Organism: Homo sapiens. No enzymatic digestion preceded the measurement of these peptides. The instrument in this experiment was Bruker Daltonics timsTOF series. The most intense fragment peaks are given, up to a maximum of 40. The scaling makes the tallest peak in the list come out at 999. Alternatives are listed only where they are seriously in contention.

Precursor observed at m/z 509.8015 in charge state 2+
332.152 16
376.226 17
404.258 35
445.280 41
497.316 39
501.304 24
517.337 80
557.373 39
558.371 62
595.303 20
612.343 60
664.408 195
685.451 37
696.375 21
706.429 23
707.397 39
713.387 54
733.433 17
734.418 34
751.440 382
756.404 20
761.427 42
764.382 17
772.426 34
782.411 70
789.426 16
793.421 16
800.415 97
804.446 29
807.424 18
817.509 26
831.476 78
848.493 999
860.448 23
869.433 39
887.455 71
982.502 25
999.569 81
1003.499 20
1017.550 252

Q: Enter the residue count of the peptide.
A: 9 residues long.

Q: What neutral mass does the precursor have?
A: Using (m/z − 1.00728) × 2, the mass is 1017.588 Da.

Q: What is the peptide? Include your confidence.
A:
1) AVPSFLTKR: 99%

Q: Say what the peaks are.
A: 848.493 = y7, 751.440 = y6, 664.408 = y5, 517.337 = y4, 404.258 = y3, 734.418 = y6-17, 733.433 = y6-18, 376.226 = y6^2, 332.152 = internal PSF

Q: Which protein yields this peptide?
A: UAP56-interacting factor (FYTTD1, Q96QD9), residues 254 to 262.

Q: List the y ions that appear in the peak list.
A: y3, y4, y5, y6 and y7.

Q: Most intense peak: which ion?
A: The signal at m/z 848.493 corresponds to y7, namely the last 7 residues (PSFLTKR), charge 1+.